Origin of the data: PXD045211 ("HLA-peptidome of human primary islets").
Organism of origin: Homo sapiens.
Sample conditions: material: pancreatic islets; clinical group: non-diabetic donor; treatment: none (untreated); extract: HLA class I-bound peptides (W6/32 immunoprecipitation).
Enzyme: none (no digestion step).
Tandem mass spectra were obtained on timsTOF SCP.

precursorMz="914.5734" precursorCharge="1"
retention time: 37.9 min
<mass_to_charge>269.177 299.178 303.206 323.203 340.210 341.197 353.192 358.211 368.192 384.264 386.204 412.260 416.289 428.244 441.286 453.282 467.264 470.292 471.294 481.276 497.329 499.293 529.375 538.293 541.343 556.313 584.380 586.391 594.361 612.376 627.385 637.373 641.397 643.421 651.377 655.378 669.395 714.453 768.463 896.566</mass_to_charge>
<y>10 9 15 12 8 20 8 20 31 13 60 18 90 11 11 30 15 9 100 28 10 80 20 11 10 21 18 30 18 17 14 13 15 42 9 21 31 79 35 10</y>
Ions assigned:
303.206	y(3) +GVK
416.289	y(4) +I
529.375	y(5) +I
586.391	y(6) +G
643.421	y(7) +G
714.453	y(8) +A
386.204	b(5)
499.293	b(6) +I
612.376	b(7) +I
669.395	b(8) +G
768.463	b(9) +V
368.192	b(5)-18
481.276	b(6)-18
594.361	b(7)-18
651.377	b(8)-18
358.211	a(5)
471.294	a(6)
584.380	a(7)
641.397	a(8)
896.566	prec-18
299.178	LAGG internal
Rank 1: SLAGGIIGVK, 99%
Modifications: none
Formula: C41H75N11O12
Theoretical neutral mass: 913.5597 Da
Precursor mass error: +7.1 ppm
Protein's organism: Homo sapiens
Measured neutral mass: 913.566 Da